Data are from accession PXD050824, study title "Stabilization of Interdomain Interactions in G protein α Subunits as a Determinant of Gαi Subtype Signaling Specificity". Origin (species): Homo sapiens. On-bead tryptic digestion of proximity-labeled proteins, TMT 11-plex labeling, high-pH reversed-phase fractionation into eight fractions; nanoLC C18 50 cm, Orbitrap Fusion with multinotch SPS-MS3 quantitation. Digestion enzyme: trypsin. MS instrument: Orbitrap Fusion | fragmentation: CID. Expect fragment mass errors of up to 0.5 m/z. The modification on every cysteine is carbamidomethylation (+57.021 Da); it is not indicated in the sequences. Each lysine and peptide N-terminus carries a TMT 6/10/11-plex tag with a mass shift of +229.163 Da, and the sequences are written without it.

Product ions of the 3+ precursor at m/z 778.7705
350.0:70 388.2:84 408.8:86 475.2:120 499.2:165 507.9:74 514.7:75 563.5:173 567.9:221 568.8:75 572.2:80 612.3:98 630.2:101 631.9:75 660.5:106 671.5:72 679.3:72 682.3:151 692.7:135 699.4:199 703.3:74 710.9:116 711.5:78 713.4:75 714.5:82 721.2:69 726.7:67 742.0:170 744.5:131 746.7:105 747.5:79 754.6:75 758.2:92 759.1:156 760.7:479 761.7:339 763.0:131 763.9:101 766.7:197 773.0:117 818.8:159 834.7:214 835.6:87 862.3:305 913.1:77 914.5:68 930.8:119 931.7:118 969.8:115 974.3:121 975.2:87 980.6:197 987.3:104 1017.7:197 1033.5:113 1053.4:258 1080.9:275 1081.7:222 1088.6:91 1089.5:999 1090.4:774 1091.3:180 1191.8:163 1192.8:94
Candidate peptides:
- ASSHSSQTQGGGSVTKK (99%)
Modifications: only the fixed ones | Chemical formula: C89[13C]12H171N26[15N]3O33 | Calculated monoisotopic mass: 2333.2908 Da | Error: -0.5 ppm | Matched intensity: 31% | From protein: Prelamin-A/C (LMNA, P02545) | Organism: Homo sapiens | Measured neutral mass: 2333.290 Da | Order not fixed by the main ion series: S6-Q7, G11-V14, T15-K17
Peak labels:
ion	m/z
y13++	862.3
y7++	567.9
y3	834.7
b5	699.4
y16++	1017.7
b9-H2O++	563.5
b14-H2O++	742.0
y8	1191.8
y12++	818.8
y15++	974.3
b3	475.2
y14++	930.8
p-H2O+++	773.0
y10++	710.9
y9++	660.5
b4	612.3
y8 isotope	1192.8
y3 isotope	835.6
b2	388.2
b9++	572.2
a5	671.5
b7	914.5